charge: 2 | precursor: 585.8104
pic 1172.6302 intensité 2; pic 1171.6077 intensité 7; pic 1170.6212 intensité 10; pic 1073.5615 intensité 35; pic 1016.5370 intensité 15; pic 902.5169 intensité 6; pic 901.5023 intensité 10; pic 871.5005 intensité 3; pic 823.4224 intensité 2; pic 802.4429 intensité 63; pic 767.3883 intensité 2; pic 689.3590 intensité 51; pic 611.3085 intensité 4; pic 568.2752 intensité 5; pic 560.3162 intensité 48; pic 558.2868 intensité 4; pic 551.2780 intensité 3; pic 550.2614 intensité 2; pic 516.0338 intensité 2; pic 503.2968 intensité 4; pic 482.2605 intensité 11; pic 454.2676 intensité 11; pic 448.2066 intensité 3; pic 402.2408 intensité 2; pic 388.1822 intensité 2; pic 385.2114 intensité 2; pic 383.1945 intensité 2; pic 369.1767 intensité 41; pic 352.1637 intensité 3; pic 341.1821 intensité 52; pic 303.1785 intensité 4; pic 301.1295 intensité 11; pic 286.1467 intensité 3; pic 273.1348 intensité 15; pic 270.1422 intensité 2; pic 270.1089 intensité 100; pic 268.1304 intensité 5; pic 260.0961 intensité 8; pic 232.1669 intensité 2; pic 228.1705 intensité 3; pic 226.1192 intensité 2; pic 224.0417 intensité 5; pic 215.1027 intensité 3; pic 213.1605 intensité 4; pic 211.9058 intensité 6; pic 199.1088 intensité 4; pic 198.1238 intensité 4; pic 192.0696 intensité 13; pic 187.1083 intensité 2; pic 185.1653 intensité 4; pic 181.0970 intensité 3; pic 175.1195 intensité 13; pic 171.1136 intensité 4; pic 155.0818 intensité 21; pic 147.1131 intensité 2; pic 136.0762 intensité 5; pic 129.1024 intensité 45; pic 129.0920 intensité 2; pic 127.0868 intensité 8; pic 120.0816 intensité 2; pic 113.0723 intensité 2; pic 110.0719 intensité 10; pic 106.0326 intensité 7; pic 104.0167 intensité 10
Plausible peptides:
1. PGDVLEGTVQR (0.99)
PTMs: none
Theoretical neutral mass: 1169.6041 Da
Precursor error: +1.9 ppm
Intensity explained: 68%
Source protein: Small ribosomal subunit protein bS1 homolog (ypfD, P38494)
Assignments:
- 127.0868: a2+
- 155.0818: b2+
- 175.1195: y1+
- 185.1653: int(VL-CO)
- 187.1083: int(DV-CO)
- 213.1605: int(VL)
- 215.1027: int(DV)
- 270.1089: b3+
- 303.1785: y2+
- 341.1821: a4+
- 369.1767: b4+
- 385.2114: int(GDVL)
- 454.2676: a5+
- 482.2605: b5+
- 503.2968: y4+
- 560.3162: y5+
- 611.3085: b6+
- 689.3590: y6+
- 802.4429: y7+
- 1016.5370: y9+
- 1073.5615: y10+
- 1170.6212: parent+

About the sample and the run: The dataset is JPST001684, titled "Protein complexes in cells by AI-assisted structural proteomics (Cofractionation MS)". Derived from Bacillus subtilis subsp. subtilis str. 168. Recorded for this sample: strain: 168. Digestion enzyme: trypsin. What were the spectra measured on? Q Exactive.